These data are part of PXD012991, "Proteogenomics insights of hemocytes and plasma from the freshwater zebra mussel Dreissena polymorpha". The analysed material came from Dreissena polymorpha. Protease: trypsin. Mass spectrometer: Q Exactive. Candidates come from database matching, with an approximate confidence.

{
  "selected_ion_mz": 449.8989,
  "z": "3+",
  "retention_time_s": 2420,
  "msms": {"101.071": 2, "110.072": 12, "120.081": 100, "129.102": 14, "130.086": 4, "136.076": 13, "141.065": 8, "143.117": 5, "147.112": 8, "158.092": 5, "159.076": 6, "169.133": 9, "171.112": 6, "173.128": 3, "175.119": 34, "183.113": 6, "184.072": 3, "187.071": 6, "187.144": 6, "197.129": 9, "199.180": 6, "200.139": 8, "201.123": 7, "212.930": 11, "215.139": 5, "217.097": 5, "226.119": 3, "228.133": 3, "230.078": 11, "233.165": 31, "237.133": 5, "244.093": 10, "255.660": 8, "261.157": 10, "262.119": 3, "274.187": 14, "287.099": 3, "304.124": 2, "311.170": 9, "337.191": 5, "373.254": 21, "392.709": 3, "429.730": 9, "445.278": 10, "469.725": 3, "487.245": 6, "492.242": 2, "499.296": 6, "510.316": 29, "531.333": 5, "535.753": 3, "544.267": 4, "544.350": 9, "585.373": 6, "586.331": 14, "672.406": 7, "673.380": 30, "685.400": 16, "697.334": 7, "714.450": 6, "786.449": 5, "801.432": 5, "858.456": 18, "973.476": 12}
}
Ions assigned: y1 = 175.119, y2 = 274.187, y3 = 373.254, y4 = 510.316, y4++ = 255.660, y5 = 673.380, y5++ = 337.191, y6 = 801.432, y7 = 858.456, y7++ = 429.730, y8 = 973.476, y8++ = 487.245, y9++ = 544.267, b2 = 261.157, y1-NH3 = 158.092, y6-NH3++ = 392.709, y9-NH3++ = 535.753, a2 = 233.165, ND internal = 230.078, HV internal = 237.133, FN internal = 262.119, NDG internal = 287.099, imm(Q) = 101.071, imm(H) = 110.072, imm(F) = 120.081, imm(Y) = 136.076
Interpretation: LFNDGQYHVVR (prob. 0.99)
PTMs: none
Elemental formula: C61H90N18O17
Theoretical neutral mass: 1346.6731 Da
Error: +1.3 ppm
Cleavages seen: 9 of 10
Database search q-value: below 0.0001
Species: Dreissena polymorpha
Order not shown by the fragments: L1-F2